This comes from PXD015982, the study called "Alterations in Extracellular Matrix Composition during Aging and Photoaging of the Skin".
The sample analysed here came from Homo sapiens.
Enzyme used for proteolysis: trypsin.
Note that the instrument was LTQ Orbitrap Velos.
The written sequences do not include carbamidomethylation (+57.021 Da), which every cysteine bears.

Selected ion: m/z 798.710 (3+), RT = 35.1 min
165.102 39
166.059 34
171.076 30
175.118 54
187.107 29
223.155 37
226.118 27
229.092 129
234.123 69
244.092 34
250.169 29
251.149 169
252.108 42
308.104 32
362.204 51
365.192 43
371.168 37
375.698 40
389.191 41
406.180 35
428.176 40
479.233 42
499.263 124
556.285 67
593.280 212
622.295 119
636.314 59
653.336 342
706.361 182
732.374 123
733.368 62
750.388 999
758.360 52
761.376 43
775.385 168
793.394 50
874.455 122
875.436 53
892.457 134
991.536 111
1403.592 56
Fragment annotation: 362.204 (y3 +NTK); 499.263 (y4 +H); 556.285 (y5 +G); 653.336 (y6 +P); 750.388 (y7 +P); 375.698 (y7^2); 1403.592 (y13); 251.149 (b2 +LH); 365.192 (b3 +N); 479.233 (b4 +N); 593.280 (b5 +N); 706.361 (b6 +I); 793.394 (b7 +S); 892.457 (b8 +V); 991.536 (b9 +V); 636.314 (y6-NH3); 732.374 (y7-H2O); 733.368 (y7-NH3); 775.385 (b7-H2O); 874.455 (b8-H2O); 875.436 (b8-NH3); 223.155 (a2); 187.107 (int SV); 229.092 (int NN); 252.108 (int HN); 308.104 (int FC); 389.191 (int PPGH); 406.180 (int PGHN)
Assignment: LHNNNISVVGSSDFCPPGHNTK
Estimated probability: 99%
Also possible: -
Mods: only the fixed ones
Molecular formula: C101H156N32O34S
Calculated mass: 2393.1182 Da
Intensity explained: 85%
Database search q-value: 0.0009
Protein's organism: Homo sapiens
Measured neutral mass: 2393.108 Da
Cleavage: one end was not made by the enzyme